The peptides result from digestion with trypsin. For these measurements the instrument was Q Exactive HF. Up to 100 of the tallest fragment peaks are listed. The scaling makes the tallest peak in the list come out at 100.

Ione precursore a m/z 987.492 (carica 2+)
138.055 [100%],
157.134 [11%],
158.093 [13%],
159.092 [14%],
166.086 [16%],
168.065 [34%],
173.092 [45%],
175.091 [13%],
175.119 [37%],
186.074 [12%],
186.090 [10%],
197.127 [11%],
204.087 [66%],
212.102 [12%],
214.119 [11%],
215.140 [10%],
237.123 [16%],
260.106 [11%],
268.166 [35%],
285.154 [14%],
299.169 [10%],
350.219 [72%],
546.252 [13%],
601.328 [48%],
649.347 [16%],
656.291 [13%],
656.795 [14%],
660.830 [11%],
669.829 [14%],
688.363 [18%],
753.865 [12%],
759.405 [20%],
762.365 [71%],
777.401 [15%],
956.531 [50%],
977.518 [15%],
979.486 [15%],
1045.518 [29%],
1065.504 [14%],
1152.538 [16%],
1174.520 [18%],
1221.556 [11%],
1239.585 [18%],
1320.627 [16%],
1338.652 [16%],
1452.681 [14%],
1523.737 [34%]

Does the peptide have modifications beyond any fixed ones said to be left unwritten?
No modification to report.

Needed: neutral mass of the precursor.
1972.969 Da = 2 × (m/z − 1.00728).

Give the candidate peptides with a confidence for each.
VIHPAMQGGSSSSVNALTAF 99%

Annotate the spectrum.
350.219 (b3) | 762.365 (b16²⁺) | 1523.737 (b16) | 759.405 (b7-H2O) | 1239.585 (b13) | 649.347 (b6) | 1320.627 (b14-H2O) | 237.123 (y2) | 166.086 (y1) | 1152.538 (b12) | 1338.652 (b14) | 777.401 (b7) | 979.486 (y10-NH3) | 1065.504 (b11) | 285.154 (VNA internal) | 1452.681 (b15) | 669.829 (b14²⁺) | 753.865 (b16-NH3²⁺) | 1221.556 (b13-H2O) | 660.830 (b14-H2O²⁺) | 299.169 (NAL internal)

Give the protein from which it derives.
Uncharacterized protein (DPMN_108715, A0A9D4K9F4), residues 1092 to 1111.

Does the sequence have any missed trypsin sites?
The peptide contains none.

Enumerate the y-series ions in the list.
y1 and y2.

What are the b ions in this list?
b3, b6, b7, b11, b12, b13, b14, b15 and b16.